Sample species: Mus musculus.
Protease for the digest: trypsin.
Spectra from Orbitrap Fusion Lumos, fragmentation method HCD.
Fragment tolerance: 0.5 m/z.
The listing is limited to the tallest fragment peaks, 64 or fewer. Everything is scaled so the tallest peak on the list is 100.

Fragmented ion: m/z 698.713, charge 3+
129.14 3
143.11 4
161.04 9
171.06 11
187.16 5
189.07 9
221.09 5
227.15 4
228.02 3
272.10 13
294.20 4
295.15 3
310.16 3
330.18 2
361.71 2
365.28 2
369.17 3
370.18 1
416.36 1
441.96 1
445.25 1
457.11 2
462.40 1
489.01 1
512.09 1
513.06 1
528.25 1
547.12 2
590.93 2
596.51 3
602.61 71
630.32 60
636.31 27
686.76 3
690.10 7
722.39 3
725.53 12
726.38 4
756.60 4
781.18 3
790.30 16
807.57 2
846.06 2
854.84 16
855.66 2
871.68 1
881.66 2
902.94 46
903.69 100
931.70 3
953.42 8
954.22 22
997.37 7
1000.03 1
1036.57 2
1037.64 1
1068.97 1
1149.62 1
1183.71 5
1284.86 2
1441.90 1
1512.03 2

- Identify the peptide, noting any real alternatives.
  TSTPEEAGVRGLLASLFAFK, probability 99%

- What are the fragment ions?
  129.14 y(1)-H2O | 161.04 a(2) | 171.06 b(2)-H2O | 189.07 b(2) | 272.10 b(3)-H2O | 294.20 y(2) | 365.28 y(3) | 369.17 b(4)-H2O | 602.61 y(17)+++ | 630.32 y(18)-H2O+++ | 636.31 y(18)+++ | 690.10 y(13)++ | 725.53 y(14)++ | 781.18 y(15)-H2O++ | 790.30 y(15)++ | 854.84 y(16)++ | 902.94 y(17)++ | 953.42 y(18)++ | 997.37 y(19)++

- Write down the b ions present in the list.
  b2.

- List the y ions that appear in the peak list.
  y2, y3, y13, y14, y15, y16, y17, y18 and y19.

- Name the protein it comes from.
  Phospholipid transfer protein C2CD2L (C2cd2l, Q80X80), residues 77 to 96 (shared; other genes: 1).